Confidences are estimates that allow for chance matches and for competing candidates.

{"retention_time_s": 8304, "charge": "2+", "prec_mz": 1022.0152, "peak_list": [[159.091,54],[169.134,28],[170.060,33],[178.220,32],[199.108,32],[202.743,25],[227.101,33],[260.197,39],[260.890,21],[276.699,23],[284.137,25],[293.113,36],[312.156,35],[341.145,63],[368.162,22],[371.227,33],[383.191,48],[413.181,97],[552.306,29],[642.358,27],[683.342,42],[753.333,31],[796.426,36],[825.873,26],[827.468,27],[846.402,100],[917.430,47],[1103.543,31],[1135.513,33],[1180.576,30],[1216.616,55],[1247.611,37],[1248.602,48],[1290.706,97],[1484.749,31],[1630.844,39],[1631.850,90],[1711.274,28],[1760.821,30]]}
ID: WPEPENPNGLILMYEIK (90%)
PTMs: none | Monoisotopic mass: 2042.0183 Da | Share of listed intensity explained: 39% | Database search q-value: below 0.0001 | Observed mass: 2042.016 Da
Fragment assignments: [(260.197, "y(2)"), (552.306, "y(4)"), (683.342, "y(5)"), (796.426, "y(6)"), (1290.706, "y(11)"), (1630.844, "y(14)"), (284.137, "b(2)"), (413.181, "b(3)"), (753.333, "b(6)"), (1247.611, "b(11)"), (371.227, "y(3)-H2O"), (341.145, "int(PEN)"), (159.091, "imm. W")]

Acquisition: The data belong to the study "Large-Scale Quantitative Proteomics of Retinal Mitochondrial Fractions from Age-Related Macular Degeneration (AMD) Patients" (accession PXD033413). Species sampled: Homo sapiens. Experimental condition: material: retinal pigment epithelium, organelle-enriched fraction; clinical group: early AMD (Minnesota Grading System stage 2). Digestion: trypsin. The instrument in this experiment was Orbitrap Fusion Lumos.